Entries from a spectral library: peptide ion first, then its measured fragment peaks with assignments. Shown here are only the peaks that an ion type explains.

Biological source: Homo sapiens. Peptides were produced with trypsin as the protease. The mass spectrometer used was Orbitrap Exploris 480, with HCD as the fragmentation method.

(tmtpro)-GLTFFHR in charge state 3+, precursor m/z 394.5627
'110.071': 37 [immonium H]
'112.087': 3 [immonium R-NH3]
'120.081': 100 [immonium F]
'156.593': 4 [y2++]
'158.092': 5 [y1-NH3+]
'175.119': 40 [y1+]
'230.127': 3 [y3++]
'257.140': 2 [internal FH-CO]
'285.135': 8 [internal FH]
'294.167': 3 [y2-H2O+]
'295.151': 11 [y2-NH3+]
'305.214': 18 [whole tag]
'312.178': 21 [y2+]
'334.241': 6 [a1+]
'362.236': 60 [b1+]
'442.220': 5 [y3-NH3+]
'447.325': 17 [a2+]
'459.246': 29 [y3+]
'475.320': 24 [b2+]
'548.373': 3 [a3+]
'558.356': 6 [b3-H2O+]
'576.368': 11 [b3+]
'589.286': 2 [y4-NH3+]
'606.315': 16 [y4+]
'707.361': 5 [y5+]
Conf.: 0.99

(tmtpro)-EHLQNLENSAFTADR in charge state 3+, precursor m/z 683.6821
'110.071': 100 [immonium H]
'120.081': 6 [immonium F]
'158.092': 8 [y1-NH3+]
'175.119': 47 [y1+]
'243.109': 5 [internal QN]
'273.119': 6 [y2-NH3+]
'286.162': 44 [b2++]
'305.215': 17 [whole tag]
'342.704': 11 [b3++]
'406.262': 6 [a1+]
'406.733': 25 [b4++]
'434.257': 67 [b1+]
'455.241': 5 [b5-NH3++]
'462.231': 7 [y4+]
'463.755': 25 [b5++]
'520.296': 6 [b6++]
'543.321': 16 [a2+]
'571.316': 69 [b2+]
'609.299': 9 [y5+]
'656.403': 6 [a3+]
'680.337': 9 [y6+]
'767.369': 10 [y7+]
'881.411': 21 [y8+]
'992.440': 5 [y9-H2O+]
'1010.454': 16 [y9+]
'1123.539': 8 [y10+]
'1237.583': 9 [y11+]
'1348.618': 5 [y12-NH3+]
Conf.: 0.99